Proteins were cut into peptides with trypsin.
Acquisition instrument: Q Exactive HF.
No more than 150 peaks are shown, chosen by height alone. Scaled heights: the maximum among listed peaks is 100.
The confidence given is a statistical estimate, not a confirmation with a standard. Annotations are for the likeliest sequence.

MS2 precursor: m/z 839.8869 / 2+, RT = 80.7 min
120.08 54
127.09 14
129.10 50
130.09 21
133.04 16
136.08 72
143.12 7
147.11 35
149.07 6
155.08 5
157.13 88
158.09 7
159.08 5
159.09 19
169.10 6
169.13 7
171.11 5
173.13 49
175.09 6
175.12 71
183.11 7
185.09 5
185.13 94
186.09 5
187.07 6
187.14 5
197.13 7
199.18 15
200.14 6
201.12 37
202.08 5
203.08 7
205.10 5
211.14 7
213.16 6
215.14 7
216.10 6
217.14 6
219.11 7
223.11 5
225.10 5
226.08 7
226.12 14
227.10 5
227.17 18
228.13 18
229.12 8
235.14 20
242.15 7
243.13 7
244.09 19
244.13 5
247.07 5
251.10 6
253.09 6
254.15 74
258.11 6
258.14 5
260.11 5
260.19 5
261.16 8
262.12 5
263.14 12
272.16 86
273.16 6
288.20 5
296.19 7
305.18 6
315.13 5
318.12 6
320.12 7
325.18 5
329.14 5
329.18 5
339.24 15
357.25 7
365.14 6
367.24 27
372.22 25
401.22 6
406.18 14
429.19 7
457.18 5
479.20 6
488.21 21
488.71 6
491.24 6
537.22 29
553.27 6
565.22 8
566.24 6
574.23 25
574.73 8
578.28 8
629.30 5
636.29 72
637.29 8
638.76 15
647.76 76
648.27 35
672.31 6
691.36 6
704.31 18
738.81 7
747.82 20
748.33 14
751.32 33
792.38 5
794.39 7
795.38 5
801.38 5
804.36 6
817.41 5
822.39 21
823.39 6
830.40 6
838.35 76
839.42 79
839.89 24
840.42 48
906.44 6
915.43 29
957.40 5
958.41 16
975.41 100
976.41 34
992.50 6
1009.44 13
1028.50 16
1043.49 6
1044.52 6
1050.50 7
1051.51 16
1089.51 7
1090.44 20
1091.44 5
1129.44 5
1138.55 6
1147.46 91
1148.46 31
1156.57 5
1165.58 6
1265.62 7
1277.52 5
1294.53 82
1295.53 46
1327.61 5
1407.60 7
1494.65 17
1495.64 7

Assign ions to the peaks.
120.08  immonium F
133.04  immonium C(cam)
157.13  a2
158.09  y1-NH3
173.13  int. LS-CO
175.09  int. MA-CO
175.12  y1
183.11  int. LS-H2O
185.13  b2
201.12  int. LS
203.08  int. MA
205.10  int. FG
225.10  int. HS
253.09  int. DH
254.15  b3-H2O
261.16  int. IF
272.16  b3
273.16  b3 iso1
318.12  y2-NH3
320.12  int. FGD
367.24  b4-H2O
406.18  y3
457.18  int. FGDH
479.20  y8-H2O++
488.21  y8++
488.71  y8++ iso1
537.22  y4
565.22  y10-H2O++
574.23  y10++
574.73  y10++ iso1
636.29  y5
638.76  y11-H2O++
647.76  y11++
648.27  y11++ iso1
704.31  y12++
738.81  y13-H2O++
747.82  y13++
748.33  y13++ iso1
751.32  y6
804.36  y14++
839.89  precursor++
957.40  y8-H2O
975.41  y8
976.41  y8 iso1
1043.49  b10
1090.44  y9
1091.44  y9 iso1
1129.44  y10-H2O
1147.46  y10
1148.46  y10 iso1
1294.53  y11
1295.53  y11 iso1
1407.60  y12
1494.65  y13
1495.64  y13 iso1

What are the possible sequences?
ALSIFGDHSDVMAC(cam)R
Match confidence: 0.99
Other possibilities: none close

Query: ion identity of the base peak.
m/z 975.41: y8, the last 8 residues (HSDVMACR), charge 1+.

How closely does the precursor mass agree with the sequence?
Theory gives m/z 839.8874; the error is then -0.6 ppm.

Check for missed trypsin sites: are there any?
No missed cleavages.

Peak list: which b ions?
b2, b3 and b10.